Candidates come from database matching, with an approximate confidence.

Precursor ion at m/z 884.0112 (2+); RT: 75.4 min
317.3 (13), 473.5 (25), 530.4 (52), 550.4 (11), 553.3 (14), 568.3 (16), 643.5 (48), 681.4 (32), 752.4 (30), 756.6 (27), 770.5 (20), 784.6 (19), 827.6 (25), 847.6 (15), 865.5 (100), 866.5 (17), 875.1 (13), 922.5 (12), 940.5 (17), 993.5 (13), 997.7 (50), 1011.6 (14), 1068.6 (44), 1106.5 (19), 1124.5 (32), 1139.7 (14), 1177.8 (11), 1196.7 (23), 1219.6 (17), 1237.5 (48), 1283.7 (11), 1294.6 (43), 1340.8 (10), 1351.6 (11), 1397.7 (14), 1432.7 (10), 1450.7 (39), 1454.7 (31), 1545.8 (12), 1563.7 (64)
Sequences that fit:
1) GAAIGGGSGAALGAILGGVIGK, 99%
Modified residues: none; Theoretical neutral mass: 1766.0050 Da; Precursor neutral mass: 1766.008 Da; Order not fixed by the main ion series: G1-A3, L12-G13, G21-K22
Interpreted peaks:
  317.3 y3
  473.5 y5
  530.4 y6
  553.3 b8-H2O
  643.5 y7
  681.4 b10-H2O
  752.4 b11-H2O
  756.6 y8
  770.5 b11
  784.6 y19++
  827.6 y9
  865.5 b12-H2O
  875.1 precursor-H2O++
  922.5 b13-H2O
  940.5 b13
  993.5 b14-H2O
  997.7 y11
  1011.6 b14
  1068.6 y12
  1106.5 b15-H2O
  1124.5 b15
  1139.7 y13
  1196.7 y14
  1219.6 b16-H2O
  1237.5 b16
  1283.7 y15
  1294.6 b17
  1340.8 y16
  1351.6 b18
  1397.7 y17
  1432.7 b19-H2O
  1450.7 b19
  1454.7 y18
  1545.8 b20-H2O
  1563.7 b20

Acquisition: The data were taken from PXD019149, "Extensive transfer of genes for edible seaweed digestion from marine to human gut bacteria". Species of origin: Bacteroides thetaiotaomicron. Digestion: trypsin. The mass spectrometer used was LTQ Orbitrap Classic, with CID as the fragmentation method. Fragment tolerance: 0.5 m/z.